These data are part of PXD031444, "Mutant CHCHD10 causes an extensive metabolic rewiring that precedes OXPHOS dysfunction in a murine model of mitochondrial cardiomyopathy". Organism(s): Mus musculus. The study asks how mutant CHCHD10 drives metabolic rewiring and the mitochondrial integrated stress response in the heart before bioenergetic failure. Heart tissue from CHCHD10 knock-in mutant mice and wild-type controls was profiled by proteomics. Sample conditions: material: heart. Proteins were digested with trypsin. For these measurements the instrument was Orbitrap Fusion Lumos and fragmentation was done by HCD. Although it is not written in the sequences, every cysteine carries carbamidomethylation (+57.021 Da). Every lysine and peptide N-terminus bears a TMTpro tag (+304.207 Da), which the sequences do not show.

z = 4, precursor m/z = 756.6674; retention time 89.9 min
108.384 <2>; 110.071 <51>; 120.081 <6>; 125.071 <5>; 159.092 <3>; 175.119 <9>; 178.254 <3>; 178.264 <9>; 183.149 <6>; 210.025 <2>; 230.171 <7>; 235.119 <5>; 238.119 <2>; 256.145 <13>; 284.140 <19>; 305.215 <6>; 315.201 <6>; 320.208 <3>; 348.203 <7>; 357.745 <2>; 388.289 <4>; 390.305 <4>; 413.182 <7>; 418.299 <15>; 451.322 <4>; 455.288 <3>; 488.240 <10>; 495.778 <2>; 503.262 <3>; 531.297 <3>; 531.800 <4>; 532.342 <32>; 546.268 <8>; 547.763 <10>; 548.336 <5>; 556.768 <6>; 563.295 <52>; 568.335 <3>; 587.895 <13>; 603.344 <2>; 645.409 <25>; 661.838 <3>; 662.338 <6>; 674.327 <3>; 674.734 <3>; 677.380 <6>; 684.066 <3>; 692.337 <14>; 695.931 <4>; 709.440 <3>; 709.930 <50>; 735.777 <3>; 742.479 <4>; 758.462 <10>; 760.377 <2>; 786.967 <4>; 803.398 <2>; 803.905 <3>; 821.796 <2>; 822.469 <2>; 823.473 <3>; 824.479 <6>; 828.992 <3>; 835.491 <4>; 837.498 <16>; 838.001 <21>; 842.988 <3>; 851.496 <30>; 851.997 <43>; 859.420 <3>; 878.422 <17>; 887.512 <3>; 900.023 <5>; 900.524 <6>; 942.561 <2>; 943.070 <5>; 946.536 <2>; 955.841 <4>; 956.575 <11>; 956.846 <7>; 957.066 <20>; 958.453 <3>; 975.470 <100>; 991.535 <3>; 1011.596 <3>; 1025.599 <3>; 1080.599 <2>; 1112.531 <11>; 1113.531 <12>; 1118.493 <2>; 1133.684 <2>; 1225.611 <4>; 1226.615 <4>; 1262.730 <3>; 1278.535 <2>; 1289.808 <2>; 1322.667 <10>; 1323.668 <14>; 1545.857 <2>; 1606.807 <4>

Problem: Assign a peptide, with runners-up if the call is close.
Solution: LNPLKDEPWPLHPWEPGSFR
Conf.: confident

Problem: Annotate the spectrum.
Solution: 975.470 -> y8, 563.295 -> y5, 110.071 -> Imm-H, 709.930 -> b7²⁺, 851.997 -> b9²⁺ 13C, 532.342 -> b2, 851.496 -> b9²⁺, 645.409 -> b6²⁺, 284.140 -> int PW, 878.422 -> y7, 418.299 -> b1, 692.337 -> y6, 1323.668 -> y11 13C, 256.145 -> int PW-CO, 587.895 -> b5²⁺, 1113.531 -> y9 13C, 1112.531 -> y9, 1322.667 -> y11, 758.462 -> b8²⁺, 488.240 -> y8²⁺, 547.763 -> y9-H2O²⁺, 175.119 -> y1, 546.268 -> y5-NH3, 413.182 -> int EPW, 348.203 -> int PLH, 900.524 -> b10²⁺ 13C, 120.081 -> Imm-F, 305.215 -> tag ion, 556.768 -> y9²⁺, 677.380 -> int KDE, 548.336 -> int KD, 235.119 -> int HP, 900.023 -> b10²⁺, 742.479 -> b4, 390.305 -> a1, 1226.615 -> y10 13C, 1225.611 -> y10, 674.327 -> y6-H2O, 661.838 -> y11²⁺, 159.092 -> Imm-W, 887.512 -> int PLKDE, 842.988 -> b9-NH3²⁺, 803.905 -> y13²⁺ 13C, 803.398 -> y13²⁺, 760.377 -> int PLHPWE, 1289.808 -> b6